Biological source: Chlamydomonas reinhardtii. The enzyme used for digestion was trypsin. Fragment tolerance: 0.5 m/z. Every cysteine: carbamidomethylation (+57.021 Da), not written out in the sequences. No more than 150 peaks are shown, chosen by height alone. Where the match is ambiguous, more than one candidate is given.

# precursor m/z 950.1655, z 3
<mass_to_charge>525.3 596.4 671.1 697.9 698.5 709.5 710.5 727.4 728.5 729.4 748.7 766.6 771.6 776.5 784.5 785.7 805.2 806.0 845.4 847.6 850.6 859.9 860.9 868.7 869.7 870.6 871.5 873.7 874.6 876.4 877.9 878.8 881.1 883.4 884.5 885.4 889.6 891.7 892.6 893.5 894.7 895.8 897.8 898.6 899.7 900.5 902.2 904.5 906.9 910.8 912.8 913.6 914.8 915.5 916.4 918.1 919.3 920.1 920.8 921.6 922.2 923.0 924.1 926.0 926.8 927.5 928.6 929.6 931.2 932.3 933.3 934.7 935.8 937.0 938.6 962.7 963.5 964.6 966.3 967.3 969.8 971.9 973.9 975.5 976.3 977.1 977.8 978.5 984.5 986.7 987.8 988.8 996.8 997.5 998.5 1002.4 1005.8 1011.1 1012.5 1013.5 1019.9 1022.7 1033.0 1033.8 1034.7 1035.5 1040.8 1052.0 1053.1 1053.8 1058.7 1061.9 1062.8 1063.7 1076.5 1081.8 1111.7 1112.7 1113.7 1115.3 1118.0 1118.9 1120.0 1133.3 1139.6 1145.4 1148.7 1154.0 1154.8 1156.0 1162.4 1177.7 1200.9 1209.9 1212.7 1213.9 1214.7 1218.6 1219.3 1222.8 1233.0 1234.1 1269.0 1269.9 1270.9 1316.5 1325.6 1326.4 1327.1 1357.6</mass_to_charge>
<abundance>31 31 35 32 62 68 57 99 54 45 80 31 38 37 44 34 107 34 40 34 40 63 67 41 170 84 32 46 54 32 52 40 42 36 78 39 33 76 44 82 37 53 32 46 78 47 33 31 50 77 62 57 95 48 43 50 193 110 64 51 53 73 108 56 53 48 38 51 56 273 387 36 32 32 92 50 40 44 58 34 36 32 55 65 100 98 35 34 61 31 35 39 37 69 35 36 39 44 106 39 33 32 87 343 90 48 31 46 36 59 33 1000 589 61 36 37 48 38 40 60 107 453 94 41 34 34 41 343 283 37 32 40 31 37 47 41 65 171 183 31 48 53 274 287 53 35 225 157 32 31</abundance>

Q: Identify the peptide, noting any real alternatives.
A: {"AQLTEALGDLVELTFVDAPHGASGAIPR": 0.99}

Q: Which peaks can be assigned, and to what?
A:
b7 727.4
b8 784.5
y16²⁺ 805.2
y17²⁺ 869.7
y18²⁺ 919.3
b10 1012.5
b10 isotope 1013.5
y20²⁺ 1033.0
y21²⁺ 1061.9
b11 1111.7
b11 isotope 1112.7
y22²⁺ 1118.0
y12 1148.7
y23²⁺ 1154.0
y24²⁺ 1218.6
y25²⁺ 1269.0
y26²⁺ or a13 1325.6

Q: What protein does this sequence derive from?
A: Serine hydrolase domain-containing protein (CHLRE_11g467682v5, A0A2K3D7P5), residues 39 to 66.